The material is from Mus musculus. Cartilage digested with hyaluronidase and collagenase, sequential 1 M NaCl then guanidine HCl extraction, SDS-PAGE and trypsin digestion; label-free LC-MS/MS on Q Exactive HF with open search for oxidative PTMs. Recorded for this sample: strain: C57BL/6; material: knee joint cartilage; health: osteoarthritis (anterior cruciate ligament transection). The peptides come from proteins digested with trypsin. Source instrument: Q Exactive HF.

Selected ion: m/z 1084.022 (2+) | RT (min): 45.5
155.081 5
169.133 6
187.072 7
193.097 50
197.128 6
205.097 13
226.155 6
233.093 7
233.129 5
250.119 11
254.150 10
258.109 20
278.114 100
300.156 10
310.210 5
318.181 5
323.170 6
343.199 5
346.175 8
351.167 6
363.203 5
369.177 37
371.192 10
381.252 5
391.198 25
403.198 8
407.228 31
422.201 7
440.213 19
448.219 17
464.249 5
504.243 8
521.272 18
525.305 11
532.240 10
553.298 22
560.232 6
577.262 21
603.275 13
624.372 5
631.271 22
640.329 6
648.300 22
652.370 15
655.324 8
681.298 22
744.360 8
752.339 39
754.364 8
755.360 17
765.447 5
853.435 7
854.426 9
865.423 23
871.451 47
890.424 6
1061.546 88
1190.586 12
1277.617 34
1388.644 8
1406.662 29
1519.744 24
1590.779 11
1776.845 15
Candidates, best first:
1. [+57.0215]-YGIGEALESEPVIAC[+57.0215]NPYK, toss-up
Neutral mass: 2166.029 Da
Assignments:
ion	m/z
internal-PV-CO	169.133
internal-GE	187.072
a1	193.097
internal-PV	197.128
a2	250.119
internal-GEA	258.109
b2	278.114
internal-IGE	300.156
internal-PVI	310.210
a3	363.203
internal-IGEA	371.192
internal-PVIA	381.252
b3	391.198
y3	407.228
b4	448.219
y4-NH3	504.243
y4	521.272
b5	577.262
b6	648.300
internal-PVIAC[+57.0215]N	655.324
y5	681.298
y6	752.339
y7	865.423
b8	890.424
y9	1061.546
y10	1190.586
y11	1277.617
y12-H2O	1388.644
y12	1406.662
y13	1519.744
y14	1590.779
y16	1776.845